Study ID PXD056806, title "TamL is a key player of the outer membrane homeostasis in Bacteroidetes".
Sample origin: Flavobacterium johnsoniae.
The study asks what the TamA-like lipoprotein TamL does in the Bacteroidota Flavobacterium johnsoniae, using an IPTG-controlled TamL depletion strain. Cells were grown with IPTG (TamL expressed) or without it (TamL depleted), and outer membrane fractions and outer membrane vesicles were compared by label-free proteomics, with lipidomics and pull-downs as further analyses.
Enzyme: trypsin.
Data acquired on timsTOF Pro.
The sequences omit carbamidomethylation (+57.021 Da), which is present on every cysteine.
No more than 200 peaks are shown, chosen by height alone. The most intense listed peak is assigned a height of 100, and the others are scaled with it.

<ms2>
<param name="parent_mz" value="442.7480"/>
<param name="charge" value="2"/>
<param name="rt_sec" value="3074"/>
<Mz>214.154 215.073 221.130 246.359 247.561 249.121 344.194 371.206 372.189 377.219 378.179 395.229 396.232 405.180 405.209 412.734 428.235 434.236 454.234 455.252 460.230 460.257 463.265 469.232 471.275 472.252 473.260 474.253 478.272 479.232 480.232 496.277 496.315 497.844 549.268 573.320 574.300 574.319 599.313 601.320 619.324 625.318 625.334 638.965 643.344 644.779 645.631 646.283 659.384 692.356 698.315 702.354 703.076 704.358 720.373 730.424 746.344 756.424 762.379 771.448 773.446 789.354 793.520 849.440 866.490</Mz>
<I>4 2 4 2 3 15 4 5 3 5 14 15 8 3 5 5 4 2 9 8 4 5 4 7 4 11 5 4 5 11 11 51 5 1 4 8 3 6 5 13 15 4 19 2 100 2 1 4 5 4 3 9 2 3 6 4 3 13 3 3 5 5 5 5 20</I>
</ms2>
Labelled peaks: 395.229 [y3 +FTK], 496.277 [y4 +T], 643.344 [y5 +F], 756.424 [y6 +I], 377.219 [y3-H2O], 478.272 [y4-H2O], 625.334 [y5-H2O], 371.206 [b3-H2O], 372.189 [b3-NH3], 472.252 [b4-H2O], 619.324 [b5-H2O], 720.373 [b6-H2O], 214.154 [a2], 434.236 [precursor-NH3(2+)], 396.232 [y3 isotope]
Interpretation: QIFTFTK [near certain]
Molecular formula: C43H65N9O11
Monoisotopic mass: 883.4804 Da
Mass error: +1.2 ppm
Bonds covered: 4 of 6
Measured neutral mass: 883.481 Da
Order not fixed by the main ion series: F5-K7